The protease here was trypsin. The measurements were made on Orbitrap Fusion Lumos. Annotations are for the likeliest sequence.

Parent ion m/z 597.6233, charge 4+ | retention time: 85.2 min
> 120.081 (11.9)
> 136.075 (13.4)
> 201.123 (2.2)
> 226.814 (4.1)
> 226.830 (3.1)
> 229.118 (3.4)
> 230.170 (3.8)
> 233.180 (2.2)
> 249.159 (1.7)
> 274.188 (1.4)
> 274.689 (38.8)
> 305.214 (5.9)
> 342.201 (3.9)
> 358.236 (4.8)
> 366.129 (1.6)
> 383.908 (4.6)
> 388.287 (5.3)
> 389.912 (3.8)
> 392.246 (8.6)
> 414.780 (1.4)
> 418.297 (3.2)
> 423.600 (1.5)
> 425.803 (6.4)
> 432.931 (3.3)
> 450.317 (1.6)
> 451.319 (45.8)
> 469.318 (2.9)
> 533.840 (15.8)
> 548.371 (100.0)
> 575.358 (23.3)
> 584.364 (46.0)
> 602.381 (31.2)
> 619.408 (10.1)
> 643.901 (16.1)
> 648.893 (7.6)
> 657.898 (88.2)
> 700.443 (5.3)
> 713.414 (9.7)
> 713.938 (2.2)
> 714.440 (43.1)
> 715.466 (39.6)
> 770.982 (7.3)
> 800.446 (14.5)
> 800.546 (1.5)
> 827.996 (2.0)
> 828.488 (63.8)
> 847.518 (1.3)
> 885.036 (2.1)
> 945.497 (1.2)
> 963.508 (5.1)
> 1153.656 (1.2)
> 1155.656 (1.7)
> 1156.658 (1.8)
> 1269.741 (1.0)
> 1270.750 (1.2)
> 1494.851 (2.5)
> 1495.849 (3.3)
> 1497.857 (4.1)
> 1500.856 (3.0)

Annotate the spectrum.
y(1) +K(tmtpro) (451.319); y(2) +P (548.371); y(2)(2+) (274.689); y(3) +A (619.408); y(5) +DL (847.518); b(1) +(tmtpro)-L (418.297); b(2)(2+) +K(tmtpro) (425.803); b(3)(2+) +S (469.318); b(4)(2+) +E (533.840); b(5)(2+) +T (584.364); b(6)(2+) +F (657.898); b(7)(2+) +I (714.440); b(8)(2+) +L (770.982); b(9)(2+) +D (828.488); b(10)(2+) +L (885.036); y(3)-17 (602.381); y(4)-17 (715.466); y(4)-17(2+) (358.236); b(5)-18(2+) (575.358); b(6)-18(2+) (648.893); LD-28 internal (201.123); LD internal (229.118); ILD internal (342.201); immonium F (120.081); whole tag (305.214)

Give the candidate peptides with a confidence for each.
(tmtpro)-LK(tmtpro)SETFILDLAPK(tmtpro) - 99%

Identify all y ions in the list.
y1, y2, y3 and y5.

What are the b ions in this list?
b1, b2, b3, b4, b5, b6, b7, b8, b9 and b10.